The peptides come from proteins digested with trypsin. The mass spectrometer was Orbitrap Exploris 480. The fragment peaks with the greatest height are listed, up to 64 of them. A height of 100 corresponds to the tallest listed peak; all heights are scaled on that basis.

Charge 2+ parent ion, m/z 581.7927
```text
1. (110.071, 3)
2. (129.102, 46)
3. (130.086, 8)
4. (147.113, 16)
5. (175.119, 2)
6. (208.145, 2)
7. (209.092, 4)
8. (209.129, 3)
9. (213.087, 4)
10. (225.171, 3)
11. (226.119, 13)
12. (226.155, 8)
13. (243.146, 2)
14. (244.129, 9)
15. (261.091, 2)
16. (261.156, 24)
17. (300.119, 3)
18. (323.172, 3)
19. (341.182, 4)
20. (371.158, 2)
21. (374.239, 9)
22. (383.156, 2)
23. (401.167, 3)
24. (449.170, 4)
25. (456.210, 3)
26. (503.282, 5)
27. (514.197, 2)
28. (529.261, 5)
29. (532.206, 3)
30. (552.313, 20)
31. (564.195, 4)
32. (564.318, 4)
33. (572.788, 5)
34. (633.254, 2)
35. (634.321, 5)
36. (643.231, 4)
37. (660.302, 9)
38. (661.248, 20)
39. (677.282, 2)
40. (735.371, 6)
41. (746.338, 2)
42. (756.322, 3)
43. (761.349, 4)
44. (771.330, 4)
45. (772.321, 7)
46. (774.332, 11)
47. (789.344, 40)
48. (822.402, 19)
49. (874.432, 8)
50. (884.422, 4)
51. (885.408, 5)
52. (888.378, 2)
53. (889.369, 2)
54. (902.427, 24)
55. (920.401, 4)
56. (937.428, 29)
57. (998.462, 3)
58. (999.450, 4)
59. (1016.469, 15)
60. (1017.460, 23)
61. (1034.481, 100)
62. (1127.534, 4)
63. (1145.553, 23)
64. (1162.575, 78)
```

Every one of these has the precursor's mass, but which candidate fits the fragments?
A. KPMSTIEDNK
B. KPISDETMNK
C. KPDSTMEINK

C, i.e. KPDSTMEINK.

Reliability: confident, 99%
What each peak is: 129.102 -> y1-H2O, 130.086 -> y1-NH3, 147.113 -> y1, 208.145 -> b2-H2O, 209.129 -> b2-NH3, 213.087 -> int(PD), 226.155 -> b2, 243.146 -> y2-H2O, 244.129 -> y2-NH3, 261.091 -> int(ME), 261.156 -> y2, 300.119 -> int(PDS), 323.172 -> b3-H2O, 341.182 -> b3, 374.239 -> y3, 401.167 -> int(PDST), 449.170 -> int(STME), 503.282 -> y4, 529.261 -> b5, 532.206 -> int(PDSTM), 572.788 -> parent-H2O++, 634.321 -> y5, 660.302 -> b6, 661.248 -> int(PDSTME), 735.371 -> y6, 761.349 -> a7, 771.330 -> b7-H2O, 772.321 -> b7-NH3, 789.344 -> b7, 822.402 -> y7, 874.432 -> a8, 884.422 -> b8-H2O, 885.408 -> b8-NH3, 902.427 -> b8, 920.401 -> y8-NH3, 937.428 -> y8, 998.462 -> b9-H2O, 999.450 -> b9-NH3, 1016.469 -> b9, 1017.460 -> y9-NH3, 1034.481 -> y9, 1162.575 -> parent